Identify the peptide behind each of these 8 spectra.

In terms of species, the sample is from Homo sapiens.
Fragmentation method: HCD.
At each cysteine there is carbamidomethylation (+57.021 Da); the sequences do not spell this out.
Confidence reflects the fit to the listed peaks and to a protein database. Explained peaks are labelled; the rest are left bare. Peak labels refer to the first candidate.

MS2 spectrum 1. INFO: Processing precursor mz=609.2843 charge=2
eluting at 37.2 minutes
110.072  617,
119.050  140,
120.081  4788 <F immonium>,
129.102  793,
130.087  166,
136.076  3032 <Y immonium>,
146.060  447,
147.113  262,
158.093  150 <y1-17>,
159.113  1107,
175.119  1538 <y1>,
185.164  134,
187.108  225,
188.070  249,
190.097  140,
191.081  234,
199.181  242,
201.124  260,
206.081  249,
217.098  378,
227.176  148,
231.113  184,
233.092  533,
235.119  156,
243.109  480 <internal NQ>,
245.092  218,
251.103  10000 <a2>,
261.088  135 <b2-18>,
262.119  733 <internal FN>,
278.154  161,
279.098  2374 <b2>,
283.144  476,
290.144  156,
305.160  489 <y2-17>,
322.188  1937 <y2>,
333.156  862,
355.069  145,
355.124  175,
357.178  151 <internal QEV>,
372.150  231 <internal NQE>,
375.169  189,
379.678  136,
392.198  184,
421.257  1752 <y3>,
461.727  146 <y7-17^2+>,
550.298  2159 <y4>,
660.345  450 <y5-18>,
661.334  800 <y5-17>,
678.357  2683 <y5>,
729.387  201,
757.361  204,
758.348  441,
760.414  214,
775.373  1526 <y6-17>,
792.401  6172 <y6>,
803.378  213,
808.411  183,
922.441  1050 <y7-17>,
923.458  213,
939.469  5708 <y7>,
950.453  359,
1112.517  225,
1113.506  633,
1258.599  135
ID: DYFNQEVFR
Match probability: 99%
Alternatives: -
Formula: C56H76N14O17; Bond coverage: 7 of 8; Neutral mass: 1216.554 Da

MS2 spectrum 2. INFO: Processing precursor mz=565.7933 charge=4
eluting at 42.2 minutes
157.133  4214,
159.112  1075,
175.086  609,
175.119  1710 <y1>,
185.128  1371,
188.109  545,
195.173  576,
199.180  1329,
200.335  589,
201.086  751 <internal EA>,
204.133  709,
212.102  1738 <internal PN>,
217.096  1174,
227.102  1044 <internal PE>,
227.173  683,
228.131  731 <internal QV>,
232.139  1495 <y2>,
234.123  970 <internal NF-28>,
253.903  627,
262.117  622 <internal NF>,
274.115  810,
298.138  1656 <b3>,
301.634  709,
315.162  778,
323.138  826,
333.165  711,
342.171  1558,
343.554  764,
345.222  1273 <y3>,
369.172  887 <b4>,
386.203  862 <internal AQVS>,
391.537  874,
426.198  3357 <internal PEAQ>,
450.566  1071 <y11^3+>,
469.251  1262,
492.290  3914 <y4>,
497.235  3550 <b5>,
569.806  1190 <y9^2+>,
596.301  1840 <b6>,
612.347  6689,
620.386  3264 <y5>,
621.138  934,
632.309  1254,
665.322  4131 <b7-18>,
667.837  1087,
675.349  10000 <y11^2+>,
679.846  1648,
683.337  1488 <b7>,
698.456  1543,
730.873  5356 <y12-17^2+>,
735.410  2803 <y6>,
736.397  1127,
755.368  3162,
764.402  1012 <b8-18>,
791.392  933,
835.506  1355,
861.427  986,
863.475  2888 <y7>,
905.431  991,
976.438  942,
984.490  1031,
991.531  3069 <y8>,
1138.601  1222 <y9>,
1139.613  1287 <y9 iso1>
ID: APEAQVSVQPNFQQDKFLGR at M+1
Match probability: 90%
Alternatives: -
Formula: C100H155N29O31; Bond coverage: 15 of 19; Neutral mass: 2259.144 Da (M+1 peak)

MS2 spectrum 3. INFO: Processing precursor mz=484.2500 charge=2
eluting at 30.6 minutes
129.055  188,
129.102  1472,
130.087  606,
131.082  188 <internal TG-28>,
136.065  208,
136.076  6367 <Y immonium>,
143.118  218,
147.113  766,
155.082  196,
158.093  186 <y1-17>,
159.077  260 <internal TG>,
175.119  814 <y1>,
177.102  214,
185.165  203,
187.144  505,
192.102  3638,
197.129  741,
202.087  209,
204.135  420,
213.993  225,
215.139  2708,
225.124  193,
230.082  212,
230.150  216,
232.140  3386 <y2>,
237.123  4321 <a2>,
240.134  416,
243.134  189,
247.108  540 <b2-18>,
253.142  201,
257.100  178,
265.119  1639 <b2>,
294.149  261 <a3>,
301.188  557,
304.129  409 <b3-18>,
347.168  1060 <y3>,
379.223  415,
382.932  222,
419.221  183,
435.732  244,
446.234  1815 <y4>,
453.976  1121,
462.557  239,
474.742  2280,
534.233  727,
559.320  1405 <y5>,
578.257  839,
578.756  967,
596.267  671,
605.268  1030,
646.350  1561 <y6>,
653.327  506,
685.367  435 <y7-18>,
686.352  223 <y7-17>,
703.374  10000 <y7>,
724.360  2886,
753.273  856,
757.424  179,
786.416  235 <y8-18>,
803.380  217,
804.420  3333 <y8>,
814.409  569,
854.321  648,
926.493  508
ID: YTGSLVDGR
Match probability: 90%
Alternatives: -
Formula: C41H66N12O15; Bond coverage: 8 of 8; Neutral mass: 966.485 Da

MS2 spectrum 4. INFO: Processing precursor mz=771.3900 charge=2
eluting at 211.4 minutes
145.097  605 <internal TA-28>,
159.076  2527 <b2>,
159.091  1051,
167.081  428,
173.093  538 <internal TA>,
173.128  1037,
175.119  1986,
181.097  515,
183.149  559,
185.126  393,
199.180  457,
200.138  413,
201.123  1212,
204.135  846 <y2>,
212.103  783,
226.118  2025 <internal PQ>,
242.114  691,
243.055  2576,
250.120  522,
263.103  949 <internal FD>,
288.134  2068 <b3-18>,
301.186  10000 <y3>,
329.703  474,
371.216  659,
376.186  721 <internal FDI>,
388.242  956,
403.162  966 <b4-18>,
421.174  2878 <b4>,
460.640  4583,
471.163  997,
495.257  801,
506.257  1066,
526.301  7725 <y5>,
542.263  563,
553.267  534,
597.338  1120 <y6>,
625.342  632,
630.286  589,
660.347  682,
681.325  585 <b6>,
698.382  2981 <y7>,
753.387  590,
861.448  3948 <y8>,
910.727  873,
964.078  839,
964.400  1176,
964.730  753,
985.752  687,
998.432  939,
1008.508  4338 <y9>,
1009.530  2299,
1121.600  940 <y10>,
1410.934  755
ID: GTFDIFYTAPQPGK
Match probability: 90%
Alternatives: -
Formula: C73H104N16O21; Bond coverage: 9 of 13; Neutral mass: 1540.765 Da

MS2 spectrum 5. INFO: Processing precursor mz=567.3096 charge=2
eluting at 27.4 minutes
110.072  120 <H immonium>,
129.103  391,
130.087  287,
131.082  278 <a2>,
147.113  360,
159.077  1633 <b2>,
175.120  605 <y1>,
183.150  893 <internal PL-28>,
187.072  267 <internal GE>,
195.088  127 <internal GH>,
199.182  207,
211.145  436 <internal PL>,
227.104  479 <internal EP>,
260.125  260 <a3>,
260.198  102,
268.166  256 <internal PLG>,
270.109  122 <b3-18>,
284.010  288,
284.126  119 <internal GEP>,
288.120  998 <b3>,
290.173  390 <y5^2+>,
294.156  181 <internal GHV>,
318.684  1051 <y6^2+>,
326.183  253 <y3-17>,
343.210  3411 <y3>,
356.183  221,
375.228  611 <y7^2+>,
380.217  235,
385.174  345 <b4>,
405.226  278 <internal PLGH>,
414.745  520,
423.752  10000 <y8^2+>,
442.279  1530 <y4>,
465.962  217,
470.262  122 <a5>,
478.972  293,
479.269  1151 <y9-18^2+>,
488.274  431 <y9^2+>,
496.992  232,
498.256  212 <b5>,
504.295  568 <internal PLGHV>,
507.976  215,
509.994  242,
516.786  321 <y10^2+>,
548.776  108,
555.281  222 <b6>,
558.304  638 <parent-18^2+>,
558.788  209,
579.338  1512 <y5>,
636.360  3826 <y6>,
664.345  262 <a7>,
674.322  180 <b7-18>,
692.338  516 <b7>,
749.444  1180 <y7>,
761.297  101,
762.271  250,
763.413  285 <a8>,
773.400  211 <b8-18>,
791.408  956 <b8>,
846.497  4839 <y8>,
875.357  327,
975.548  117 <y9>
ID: TGEPLGHVPAR
Match probability: 99%
Alternatives: -
Formula: C49H80N16O15; Bond coverage: 9 of 10; Neutral mass: 1132.605 Da

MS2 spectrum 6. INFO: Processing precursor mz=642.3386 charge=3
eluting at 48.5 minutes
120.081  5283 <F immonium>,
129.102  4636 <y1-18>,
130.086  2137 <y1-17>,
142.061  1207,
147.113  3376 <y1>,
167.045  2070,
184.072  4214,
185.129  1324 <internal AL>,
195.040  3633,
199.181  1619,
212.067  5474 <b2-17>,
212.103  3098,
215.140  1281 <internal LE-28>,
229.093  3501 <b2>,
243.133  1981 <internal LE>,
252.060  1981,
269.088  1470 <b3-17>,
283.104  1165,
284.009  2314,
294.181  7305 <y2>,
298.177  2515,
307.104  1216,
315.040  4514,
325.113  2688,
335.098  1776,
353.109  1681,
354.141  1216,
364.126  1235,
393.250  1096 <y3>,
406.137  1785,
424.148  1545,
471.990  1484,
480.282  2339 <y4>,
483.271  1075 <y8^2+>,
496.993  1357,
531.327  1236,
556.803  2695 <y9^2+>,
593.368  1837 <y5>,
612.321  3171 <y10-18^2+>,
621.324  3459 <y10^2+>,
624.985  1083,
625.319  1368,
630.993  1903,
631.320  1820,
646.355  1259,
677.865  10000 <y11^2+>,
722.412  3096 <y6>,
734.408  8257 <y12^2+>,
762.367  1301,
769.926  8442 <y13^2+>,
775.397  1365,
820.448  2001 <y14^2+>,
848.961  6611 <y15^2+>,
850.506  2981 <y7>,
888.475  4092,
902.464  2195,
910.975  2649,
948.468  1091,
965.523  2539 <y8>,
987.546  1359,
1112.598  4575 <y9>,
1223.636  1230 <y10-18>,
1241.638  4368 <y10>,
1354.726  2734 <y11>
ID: NNGTALLEFDKELSVFK
Match probability: 99%
Alternatives: -
Formula: C87H137N21O28; Bond coverage: 15 of 16; Neutral mass: 1923.994 Da

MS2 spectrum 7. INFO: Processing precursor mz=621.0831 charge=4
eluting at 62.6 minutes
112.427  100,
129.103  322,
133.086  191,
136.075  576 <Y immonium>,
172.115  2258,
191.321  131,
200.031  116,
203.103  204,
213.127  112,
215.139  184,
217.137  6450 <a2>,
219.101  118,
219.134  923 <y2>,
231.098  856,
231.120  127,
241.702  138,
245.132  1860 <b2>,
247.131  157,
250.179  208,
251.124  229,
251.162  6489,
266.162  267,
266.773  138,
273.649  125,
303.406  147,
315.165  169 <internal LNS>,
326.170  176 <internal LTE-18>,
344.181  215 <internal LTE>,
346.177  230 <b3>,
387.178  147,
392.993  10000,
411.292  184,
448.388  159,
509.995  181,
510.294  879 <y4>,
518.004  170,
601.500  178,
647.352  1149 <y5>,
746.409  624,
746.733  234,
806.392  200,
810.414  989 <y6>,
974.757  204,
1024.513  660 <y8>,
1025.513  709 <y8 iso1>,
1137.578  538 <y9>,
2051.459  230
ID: MLTELEKALNSIIDVYHKYSL at M+1
Match probability: 90%
Alternatives: -
Formula: C113H182N26O34S; Bond coverage: 8 of 20; Neutral mass: 2480.303 Da (M+1 peak)

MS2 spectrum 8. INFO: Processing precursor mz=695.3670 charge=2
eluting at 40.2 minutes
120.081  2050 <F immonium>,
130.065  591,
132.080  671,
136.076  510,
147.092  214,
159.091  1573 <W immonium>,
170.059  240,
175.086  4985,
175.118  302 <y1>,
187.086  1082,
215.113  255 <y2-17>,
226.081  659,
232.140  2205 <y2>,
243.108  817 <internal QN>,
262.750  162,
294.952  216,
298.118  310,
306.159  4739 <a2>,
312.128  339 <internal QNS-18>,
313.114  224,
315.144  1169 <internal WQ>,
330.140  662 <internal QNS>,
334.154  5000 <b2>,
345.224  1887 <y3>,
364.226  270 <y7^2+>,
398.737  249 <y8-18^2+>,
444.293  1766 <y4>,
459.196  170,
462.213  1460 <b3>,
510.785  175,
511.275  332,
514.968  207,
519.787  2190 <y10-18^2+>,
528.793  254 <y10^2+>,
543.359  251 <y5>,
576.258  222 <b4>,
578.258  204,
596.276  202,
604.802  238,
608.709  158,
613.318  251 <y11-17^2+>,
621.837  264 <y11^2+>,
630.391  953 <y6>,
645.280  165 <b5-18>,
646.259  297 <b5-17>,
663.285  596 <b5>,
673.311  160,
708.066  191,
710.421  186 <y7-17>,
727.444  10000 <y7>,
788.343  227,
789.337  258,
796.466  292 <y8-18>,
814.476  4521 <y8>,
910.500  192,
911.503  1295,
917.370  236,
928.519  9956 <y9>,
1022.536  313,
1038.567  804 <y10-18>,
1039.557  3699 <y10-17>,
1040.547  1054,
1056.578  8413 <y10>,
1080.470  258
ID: FWQNSPSVVIGR
Match probability: 99%
Alternatives: -
Formula: C64H96N18O17; Bond coverage: 11 of 11; Neutral mass: 1388.719 Da